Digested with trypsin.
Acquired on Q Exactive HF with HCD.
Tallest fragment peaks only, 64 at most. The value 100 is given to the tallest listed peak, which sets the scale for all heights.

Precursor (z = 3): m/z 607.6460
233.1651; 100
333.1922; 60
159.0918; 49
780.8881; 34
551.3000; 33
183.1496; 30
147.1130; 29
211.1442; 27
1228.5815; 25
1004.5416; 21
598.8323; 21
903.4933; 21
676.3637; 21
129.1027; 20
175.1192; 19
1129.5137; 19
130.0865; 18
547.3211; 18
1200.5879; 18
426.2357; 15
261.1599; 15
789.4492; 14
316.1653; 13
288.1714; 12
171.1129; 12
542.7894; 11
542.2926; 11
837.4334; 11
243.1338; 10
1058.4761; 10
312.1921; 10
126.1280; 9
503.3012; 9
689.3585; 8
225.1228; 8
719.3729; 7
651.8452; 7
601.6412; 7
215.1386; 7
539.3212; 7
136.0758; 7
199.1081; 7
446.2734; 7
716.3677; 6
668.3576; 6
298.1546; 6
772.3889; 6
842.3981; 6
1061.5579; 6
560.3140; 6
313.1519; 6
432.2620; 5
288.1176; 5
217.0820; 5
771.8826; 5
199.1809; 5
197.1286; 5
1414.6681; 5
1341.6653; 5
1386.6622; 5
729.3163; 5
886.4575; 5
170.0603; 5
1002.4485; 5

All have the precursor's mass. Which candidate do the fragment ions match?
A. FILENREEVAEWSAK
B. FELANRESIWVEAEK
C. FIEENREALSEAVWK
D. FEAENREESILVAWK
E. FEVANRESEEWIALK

Option C: FIEENREALSEAVWK.

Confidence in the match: very strong
Peak annotations:
147.1130: y1
333.1922: y2
432.2620: y3
503.3012: y4
719.3729: y6
903.4933: y8
651.8452: y11++
716.3677: y12++
780.8881: y13++
837.4334: y14++
261.1599: b2
129.1027: y1-H2O
130.0865: y1-NH3
316.1653: y2-NH3
771.8826: y13-H2O++
233.1651: a2
601.6412: prec-H2O+++
171.1129: internal AV
215.1386: internal IE-CO
217.0820: internal SE
225.1228: internal IE-H2O
243.1338: internal IE
288.1176: internal SEA
159.0918: imm W
772.3889: y13-H2O++ M+1